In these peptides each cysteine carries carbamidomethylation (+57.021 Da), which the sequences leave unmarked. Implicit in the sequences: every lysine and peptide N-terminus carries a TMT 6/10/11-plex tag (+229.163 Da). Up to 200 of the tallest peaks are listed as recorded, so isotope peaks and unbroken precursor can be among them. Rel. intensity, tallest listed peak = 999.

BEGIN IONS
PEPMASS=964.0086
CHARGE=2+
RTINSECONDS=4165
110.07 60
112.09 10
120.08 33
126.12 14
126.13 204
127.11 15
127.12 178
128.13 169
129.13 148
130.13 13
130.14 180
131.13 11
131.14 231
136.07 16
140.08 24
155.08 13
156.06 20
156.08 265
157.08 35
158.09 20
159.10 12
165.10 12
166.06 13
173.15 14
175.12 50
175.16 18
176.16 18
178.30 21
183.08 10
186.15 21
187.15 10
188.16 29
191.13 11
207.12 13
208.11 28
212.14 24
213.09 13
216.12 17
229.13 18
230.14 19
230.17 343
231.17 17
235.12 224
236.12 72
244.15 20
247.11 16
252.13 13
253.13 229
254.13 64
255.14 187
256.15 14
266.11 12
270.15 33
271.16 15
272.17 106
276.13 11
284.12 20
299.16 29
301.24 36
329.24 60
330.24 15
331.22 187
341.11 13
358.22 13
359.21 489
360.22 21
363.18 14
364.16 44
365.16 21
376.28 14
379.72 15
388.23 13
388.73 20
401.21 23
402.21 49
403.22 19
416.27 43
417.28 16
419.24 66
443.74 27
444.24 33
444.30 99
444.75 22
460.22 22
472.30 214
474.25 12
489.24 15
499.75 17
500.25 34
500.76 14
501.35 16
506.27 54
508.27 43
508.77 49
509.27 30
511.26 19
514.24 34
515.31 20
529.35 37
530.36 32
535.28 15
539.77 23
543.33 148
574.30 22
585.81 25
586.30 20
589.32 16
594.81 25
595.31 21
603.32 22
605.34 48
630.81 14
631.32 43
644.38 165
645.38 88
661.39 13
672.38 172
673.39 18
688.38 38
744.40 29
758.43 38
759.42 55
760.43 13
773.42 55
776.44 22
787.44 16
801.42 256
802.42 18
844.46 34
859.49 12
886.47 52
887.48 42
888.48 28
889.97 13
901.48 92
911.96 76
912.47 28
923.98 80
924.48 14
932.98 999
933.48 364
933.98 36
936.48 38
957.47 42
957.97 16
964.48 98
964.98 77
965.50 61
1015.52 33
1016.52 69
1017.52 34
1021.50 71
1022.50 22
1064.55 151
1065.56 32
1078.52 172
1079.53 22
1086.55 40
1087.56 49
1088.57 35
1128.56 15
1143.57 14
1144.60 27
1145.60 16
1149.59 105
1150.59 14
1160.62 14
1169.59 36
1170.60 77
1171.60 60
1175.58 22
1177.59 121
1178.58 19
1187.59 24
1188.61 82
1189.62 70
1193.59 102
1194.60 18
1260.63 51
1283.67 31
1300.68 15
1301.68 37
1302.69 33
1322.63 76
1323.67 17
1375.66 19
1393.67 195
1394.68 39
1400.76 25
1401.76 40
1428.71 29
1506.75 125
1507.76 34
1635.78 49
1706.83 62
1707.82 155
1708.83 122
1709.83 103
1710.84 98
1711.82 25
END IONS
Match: VSLDNQEATIVFQPH [99%]
Modifications: only the fixed ones | Elemental formula: C83[13C]4H136N21[15N]O27 | Monoisotopic mass: 1926.0050 Da | Precursor mass error: -1.2 ppm | Intensity explained: 28% | Bond coverage: 11 of 14 | Protein match: Copper-transporting ATPase 1 (Atp7a, Q64430) | Organism: Mus musculus | Stretches of unproven order: T9-I10, V11-Q13
Ion assignments:
156.08	y1+
253.13	y2+
1169.59	y10+
329.24	b1+
416.27	b2+
529.35	b3+
644.38	b4+
758.43	b5+
886.47	b6+
1015.52	b7+
1086.55	b8+
1300.68	b10+
235.12	y2-H2O+
363.18	y3-H2O+
364.16	y3-NH3+
1283.67	b10-NH3+
301.24	a1+
501.35	a3+
110.07	immonium H
120.08	immonium F
230.17	intact tag
126.12	reporter ion
126.13	reporter ion
127.12	reporter ion
128.13	reporter ion
129.13	reporter ion
130.13	reporter ion
130.14	reporter ion
131.14	reporter ion
157.08	y1+ isotope
231.17	intact tag isotope
236.12	y2-H2O+ isotope
254.13	y2+ isotope
330.24	b1+ isotope
365.16	y3-NH3+ isotope
417.28	b2+ isotope
645.38	b4+ isotope
887.48	b6+ isotope
888.48	b6+ 2nd isotope
1087.56	b8+ isotope
1088.57	b8+ 2nd isotope

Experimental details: The study's record names Homo sapiens and Mus musculus. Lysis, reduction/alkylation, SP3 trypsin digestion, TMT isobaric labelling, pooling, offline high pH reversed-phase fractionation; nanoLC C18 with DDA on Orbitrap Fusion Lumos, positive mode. Recorded for this sample: method: TMT isobaric labelling, high pH reversed-phase fractionation, nanoLC-MS/MS DDA; fraction: fraction 10. The sample was digested using trypsin. The data were collected using HCD fragmentation.